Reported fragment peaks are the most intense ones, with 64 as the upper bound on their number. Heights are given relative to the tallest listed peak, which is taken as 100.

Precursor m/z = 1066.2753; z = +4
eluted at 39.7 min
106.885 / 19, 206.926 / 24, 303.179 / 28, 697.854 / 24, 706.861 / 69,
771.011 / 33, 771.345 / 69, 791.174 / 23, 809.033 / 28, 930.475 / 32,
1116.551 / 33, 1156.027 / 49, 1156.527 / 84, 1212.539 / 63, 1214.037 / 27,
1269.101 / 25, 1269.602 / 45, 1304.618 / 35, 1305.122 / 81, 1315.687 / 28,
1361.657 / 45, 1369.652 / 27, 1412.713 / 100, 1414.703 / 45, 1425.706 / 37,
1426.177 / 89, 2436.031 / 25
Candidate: IDYTGVMKGEHHPQGWTEEDLLALEPSLNAAQDALEQR
How sure: tentative
Marked peaks:
303.179  y2
697.854  y13-H2O++
706.861  y13++
771.011  b20+++
771.345  b20+++ M+1
930.475  y8
1156.027  b20++
1156.527  b20++ M+1
1212.539  b21++
1269.101  b22++
1269.602  b22++ M+1
1304.618  b23++
1305.122  b23++ M+1
1315.687  y12
1412.713  y13
1425.706  b25++

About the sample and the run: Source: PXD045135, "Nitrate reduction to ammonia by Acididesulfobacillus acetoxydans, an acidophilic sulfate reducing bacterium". This sample is of Acididesulfobacillus acetoxydans origin. Acididesulfobacillus acetoxydans, an acidophilic sulfate reducer, was grown with nitrate or sulfate as electron acceptor to find enzymes of dissimilatory nitrate reduction to ammonium. Comparative proteomics of four biological replicates per condition was performed. Recorded for this sample: strain: DSM 29876; material: cells; medium: anoxic basal medium with glycerol and yeast extract; time: mid-exponential phase; treatment: nitrate as electron acceptor (20 mM nitrate). Cleavage enzyme: trypsin. Tandem mass spectra were obtained on Orbitrap Exploris 480 by means of HCD fragmentation.